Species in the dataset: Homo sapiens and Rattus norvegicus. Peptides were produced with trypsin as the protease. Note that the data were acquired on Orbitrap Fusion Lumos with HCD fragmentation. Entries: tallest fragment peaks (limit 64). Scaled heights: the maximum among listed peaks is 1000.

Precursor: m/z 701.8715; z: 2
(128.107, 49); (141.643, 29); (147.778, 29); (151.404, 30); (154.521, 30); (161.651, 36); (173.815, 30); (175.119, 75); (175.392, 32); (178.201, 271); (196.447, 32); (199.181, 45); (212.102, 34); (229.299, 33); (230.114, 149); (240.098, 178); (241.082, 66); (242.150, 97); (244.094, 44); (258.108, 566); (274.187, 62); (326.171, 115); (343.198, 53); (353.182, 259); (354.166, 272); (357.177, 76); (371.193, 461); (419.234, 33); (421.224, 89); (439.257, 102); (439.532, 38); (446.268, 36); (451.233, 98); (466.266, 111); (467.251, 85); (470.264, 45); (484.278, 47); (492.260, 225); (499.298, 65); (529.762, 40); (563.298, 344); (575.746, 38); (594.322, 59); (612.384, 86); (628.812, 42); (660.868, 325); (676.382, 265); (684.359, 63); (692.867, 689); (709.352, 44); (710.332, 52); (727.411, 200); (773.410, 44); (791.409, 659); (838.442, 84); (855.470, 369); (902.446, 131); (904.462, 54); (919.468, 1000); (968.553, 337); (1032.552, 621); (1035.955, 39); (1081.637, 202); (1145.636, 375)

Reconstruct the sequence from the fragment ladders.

Precursor m/z 701.8715, charge 2+, neutral mass 1401.728 Da.

y ions: C-terminus first, starting mass water plus a proton (19.018):
y1 175.119: +156.101 = R
y2 274.187: +99.068 = V
y3 421.224: +147.037 = M(+15.99)
y4 492.260: +71.036 = A
y5 563.298: +71.038 = A
y6 676.382: +113.084 = L/I
y7 791.409: +115.027 = D
y8 919.468: +128.059 = Q
y9 1032.552: +113.084 = L/I
y10 1145.636: +113.084 = L/I
From the end of the y ladder to the whole peptide (MH+): 257.10 = a gap consistent with A + W, or E + Q

b ladder, starting at 1.007 for a proton, read from the N-terminus:
b2 258.108: +257.101 = a gap consistent with A + W, or E + Q
b3 371.193: +113.085 = L/I
b4 484.278: +113.085 = L/I

Sequence with mass gaps: [257.101 Da]LLQDLAAM(ox)VR. L stands for leucine or isoleucine, which have the same mass.

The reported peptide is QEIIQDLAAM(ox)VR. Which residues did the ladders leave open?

QE weighs 257.101, for the gap of 257.101.
Calculated mass 1401.729 Da; observed 1401.728 Da.

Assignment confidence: 0.98
Assigned peaks:
175.119 y1
274.187 y2
421.224 y3
492.260 y4
563.298 y5
676.382 y6
791.409 y7
919.468 y8
1032.552 y9
1145.636 y10
258.108 b2
371.193 b3
484.278 b4
499.298 y5-CH4SO
612.384 y6-CH4SO
727.411 y7-CH4SO
855.470 y8-CH4SO
902.446 y8-NH3
451.233 y8-H2O^2
968.553 y9-CH4SO
1081.637 y10-CH4SO
240.098 b2-H2O
241.082 b2-NH3
353.182 b3-H2O
354.166 b3-NH3
466.266 b4-H2O
467.251 b4-NH3
594.322 b5-H2O
709.352 b6-H2O
710.332 b6-NH3
230.114 a2
343.198 a3
692.867 parent-H2O^2
242.150 int(IQ)
244.094 int(QD)
357.177 int(IQD)
470.264 int(IIQD)